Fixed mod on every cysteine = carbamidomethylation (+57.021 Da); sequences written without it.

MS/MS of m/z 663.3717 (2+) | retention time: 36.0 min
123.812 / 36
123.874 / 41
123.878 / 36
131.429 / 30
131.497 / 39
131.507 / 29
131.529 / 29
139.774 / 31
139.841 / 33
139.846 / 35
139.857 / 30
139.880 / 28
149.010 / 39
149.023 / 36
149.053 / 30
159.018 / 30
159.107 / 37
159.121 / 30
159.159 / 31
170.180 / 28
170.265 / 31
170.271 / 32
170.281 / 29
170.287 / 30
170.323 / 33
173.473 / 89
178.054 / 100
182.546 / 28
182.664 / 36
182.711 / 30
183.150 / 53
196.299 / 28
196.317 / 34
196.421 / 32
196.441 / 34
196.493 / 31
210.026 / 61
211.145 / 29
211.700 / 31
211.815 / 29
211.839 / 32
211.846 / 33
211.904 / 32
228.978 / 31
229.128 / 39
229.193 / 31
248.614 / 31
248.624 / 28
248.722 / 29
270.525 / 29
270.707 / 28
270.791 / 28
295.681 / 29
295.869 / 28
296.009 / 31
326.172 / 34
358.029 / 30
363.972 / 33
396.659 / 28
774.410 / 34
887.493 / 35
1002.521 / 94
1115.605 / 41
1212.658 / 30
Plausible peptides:
#1 IPIDLWNLWR: high
Mods: none
Calculated monoisotopic mass: 1324.7292 Da
Precursor mass error: -0.3 ppm
Share of listed intensity explained: 14%
Bond coverage: 5 of 9
From protein: Putative sorbitol dehydrogenase (gutB, Q1Q2R9)
Protein's organism: Kuenenia stuttgartiensis
Measured neutral mass: 1324.729 Da
Residues the ladder does not order: W6-R10
Fragment assignments: 183.15 a2; 211.15 b2; 774.41 y5; 887.49 y6; 1002.52 y7; 1115.61 y8; 1212.66 y9

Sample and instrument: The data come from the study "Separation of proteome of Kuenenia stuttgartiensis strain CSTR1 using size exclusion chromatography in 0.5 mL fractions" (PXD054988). Species of origin: Candidatus Kuenenia stuttgartensis. Experimental condition: run type: fraction series; strain: CSTR1; material: cell extract; extract: size exclusion fraction F18 (0.5 mL); fraction: F18. Enzymatic digestion was performed using trypsin. MS instrument: Orbitrap Fusion | fragmentation: HCD.